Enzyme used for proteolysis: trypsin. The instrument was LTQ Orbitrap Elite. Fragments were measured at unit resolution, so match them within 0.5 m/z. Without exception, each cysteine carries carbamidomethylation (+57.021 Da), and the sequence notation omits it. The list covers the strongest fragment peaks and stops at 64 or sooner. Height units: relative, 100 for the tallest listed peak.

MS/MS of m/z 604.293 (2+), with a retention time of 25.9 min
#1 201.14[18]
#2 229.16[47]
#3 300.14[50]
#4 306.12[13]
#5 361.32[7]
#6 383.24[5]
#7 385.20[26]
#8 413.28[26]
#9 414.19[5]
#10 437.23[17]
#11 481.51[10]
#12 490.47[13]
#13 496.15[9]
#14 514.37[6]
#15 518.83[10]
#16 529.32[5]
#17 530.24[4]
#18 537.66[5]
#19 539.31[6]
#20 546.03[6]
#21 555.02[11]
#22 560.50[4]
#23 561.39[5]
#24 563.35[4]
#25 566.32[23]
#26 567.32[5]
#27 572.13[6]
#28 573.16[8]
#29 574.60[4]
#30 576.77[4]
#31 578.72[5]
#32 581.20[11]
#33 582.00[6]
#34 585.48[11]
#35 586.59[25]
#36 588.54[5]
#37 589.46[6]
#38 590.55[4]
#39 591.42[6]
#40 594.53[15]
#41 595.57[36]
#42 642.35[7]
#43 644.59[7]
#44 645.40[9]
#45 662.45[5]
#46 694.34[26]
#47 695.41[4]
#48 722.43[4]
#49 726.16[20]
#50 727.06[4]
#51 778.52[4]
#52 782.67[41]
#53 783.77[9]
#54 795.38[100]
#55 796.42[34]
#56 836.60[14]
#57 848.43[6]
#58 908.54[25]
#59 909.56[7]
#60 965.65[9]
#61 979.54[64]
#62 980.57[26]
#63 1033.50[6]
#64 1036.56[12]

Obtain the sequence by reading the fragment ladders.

The neutral mass is 1206.571 Da for the 2+ precursor at m/z 604.293.

y series, read from the C-terminus, starting from water plus a proton (19.018):
y2 306.12: +287.10 = possibly M + R, or T + W (order not shown)
y3 437.23: +131.11 = M
y4 566.32: +129.09 = E
y5 694.34: +128.02 = K/Q
y6 795.38: +101.04 = T
y7 908.54: +113.16 = L/I
y8 979.54: +71.00 = A
From the final y ion to the whole peptide (MH+): 228.04 = possibly D + L/I, or E + V, or M + P, or N + N (order not shown)

b series, read from the N-terminus, beginning at a proton (1.007):
b2 229.16: +228.15 = possibly D + L/I, or E + V, or M + P, or N + N (order not shown)
b3 300.14: +70.98 = A
b4 413.28: +113.14 = L/I
b5 514.37: +101.09 = T
b6 642.35: +127.98 = K/Q
b ion 1033.50: +391.15 = a gap that this step does not resolve
Taking water and the last b ion from MH+ leaves 156.07 = R

From b 1033.50, y 306.12 and the neutral mass: 131.03 = M

From these steps alone: {228.15}ALT(K/Q)EMMR. L = Leu or Ile.

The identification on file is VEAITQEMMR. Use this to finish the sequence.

The gap of 228.15 is VE, calculated 228.111.
Calculated mass 1206.574 Da; observed 1206.571 Da.

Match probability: 99%
Matched peaks: 201.14 is a2, 229.16 is b2, 300.14 is b3, 306.12 is y2, 385.20 is a4, 413.28 is b4, 414.19 is b4 isotope, 437.23 is y3, 481.51 is y8-H2O++, 490.47 is y8++, 514.37 is b5, 555.02 is y9++, 566.32 is y4, 567.32 is y4 isotope, 595.57 is precursor-H2O++, 642.35 is b6, 694.34 is y5, 695.41 is y5 isotope, 795.38 is y6, 796.42 is y6 isotope, 908.54 is y7, 909.56 is y7 isotope, 979.54 is y8, 980.57 is y8 isotope, 1033.50 is b9